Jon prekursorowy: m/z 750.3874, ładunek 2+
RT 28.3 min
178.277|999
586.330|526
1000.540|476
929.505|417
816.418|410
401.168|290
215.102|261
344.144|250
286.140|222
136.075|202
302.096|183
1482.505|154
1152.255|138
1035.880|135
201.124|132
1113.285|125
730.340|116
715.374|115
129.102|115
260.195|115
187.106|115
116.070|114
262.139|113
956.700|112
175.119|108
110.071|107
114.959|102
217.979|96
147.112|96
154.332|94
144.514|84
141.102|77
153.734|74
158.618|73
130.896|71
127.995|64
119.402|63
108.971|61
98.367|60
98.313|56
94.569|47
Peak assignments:
175.119 → y1 +R
586.330 → y5
715.374 → y6 +E
816.418 → y7 +T
929.505 → y8 +L
1000.540 → y9 +A
215.102 → b2 +VD
286.140 → b3 +A
401.168 → b4 +D
187.106 → a2
201.124 → int SL
302.096 → int DAD
Peptide call: VDADVALTEPNSLR
Estimated probability: 99%
Competing matches: none close
Modified residues: none; Chemical formula: C63H106N18O24; Monoisotopic mass: 1498.7627 Da; Precursor mass error: -1.7 ppm; Matched intensity: 45%; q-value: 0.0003; Organism: Homo sapiens; Precursor neutral mass: 1498.760 Da

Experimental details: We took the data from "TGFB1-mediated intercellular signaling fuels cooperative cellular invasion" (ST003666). Taxonomy: Homo sapiens. Recorded for this sample: material: conditioned medium; strain: follower subpopulation. The protease here was trypsin. Spectra were recorded on Thermo Orbitrap Fusion Lumos Tribrid using HCD fragmentation.